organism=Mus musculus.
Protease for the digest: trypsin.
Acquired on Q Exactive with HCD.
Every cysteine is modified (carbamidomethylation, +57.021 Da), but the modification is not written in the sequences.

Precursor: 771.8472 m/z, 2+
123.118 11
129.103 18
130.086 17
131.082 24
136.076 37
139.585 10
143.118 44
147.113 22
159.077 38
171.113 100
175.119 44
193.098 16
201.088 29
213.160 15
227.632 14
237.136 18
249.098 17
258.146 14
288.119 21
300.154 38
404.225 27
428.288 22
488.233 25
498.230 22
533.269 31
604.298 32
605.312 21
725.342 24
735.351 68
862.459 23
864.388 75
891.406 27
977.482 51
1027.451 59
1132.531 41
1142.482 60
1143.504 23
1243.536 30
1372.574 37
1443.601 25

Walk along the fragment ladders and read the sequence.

Since the precursor at m/z 771.8472 has charge 2+, its neutral mass is 1541.680 Da.

y ions: C-terminus first, starting mass water plus a proton (19.018):
y1 175.119: +156.101 = R
y3 404.225: +229.106 = a gap consistent with Q + T
y4 533.269: +129.044 = E
y5 604.298: +71.029 = A
y6 735.351: +131.053 = M
y7 864.388: +129.037 = E
y8 1027.451: +163.063 = Y
y9 1142.482: +115.031 = D
y10 1243.536: +101.054 = T
y11 1372.574: +129.038 = E
y12 1443.601: +71.027 = A
MH+ exceeds the last y ion by 99.09, corresponding to V

From a start of one proton (1.007), the b ions read from the N-terminal end:
b2 171.113: +170.106 = a gap consistent with A + V, or G + L/I
b3 300.154: +129.041 = E

Partial sequence: VAETDYEMAE[229.106]R.

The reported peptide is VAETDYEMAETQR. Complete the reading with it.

The gap of 229.106 is TQ, calculated 229.106.
Calculated mass 1541.667 Da; observed 1541.680 Da.

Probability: 99%
Fragment annotation:
immonium Y: 136.076
a2+: 143.118
b2+: 171.113
y1+: 175.119
internal-AE: 201.088
b3+: 300.154
y3+: 404.225
y4+: 533.269
y5+: 604.298
y6+: 735.351
y7+: 864.388
y8+: 1027.451
y9+: 1142.482
y10+: 1243.536
y11+: 1372.574
y12+: 1443.601